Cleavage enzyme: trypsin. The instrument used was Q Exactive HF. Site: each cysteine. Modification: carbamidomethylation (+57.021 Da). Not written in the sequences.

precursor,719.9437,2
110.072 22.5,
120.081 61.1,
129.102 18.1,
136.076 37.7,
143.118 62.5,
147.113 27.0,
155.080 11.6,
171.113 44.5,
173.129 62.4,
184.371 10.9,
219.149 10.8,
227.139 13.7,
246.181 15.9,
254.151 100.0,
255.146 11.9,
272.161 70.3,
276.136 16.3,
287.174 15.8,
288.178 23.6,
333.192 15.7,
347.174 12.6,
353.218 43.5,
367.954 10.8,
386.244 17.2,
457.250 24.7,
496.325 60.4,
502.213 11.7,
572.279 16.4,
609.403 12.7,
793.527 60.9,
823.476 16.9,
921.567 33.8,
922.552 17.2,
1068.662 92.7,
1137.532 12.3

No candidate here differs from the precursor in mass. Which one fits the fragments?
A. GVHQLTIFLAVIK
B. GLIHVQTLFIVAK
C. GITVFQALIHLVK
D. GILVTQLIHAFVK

Chosen: C (GITVFQALIHLVK).

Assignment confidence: confident
Peak annotations:
- imm(H), 110.072
- imm(F), 120.081
- y1-H2O, 129.102
- a2, 143.118
- y1, 147.113
- b2, 171.113
- y2, 246.181
- b3-H2O, 254.151
- b3, 272.161
- FQ internal, 276.136
- FQA internal, 347.174
- b4-H2O, 353.218
- y4, 496.325
- y5, 609.403
- y7, 793.527
- y9, 1068.662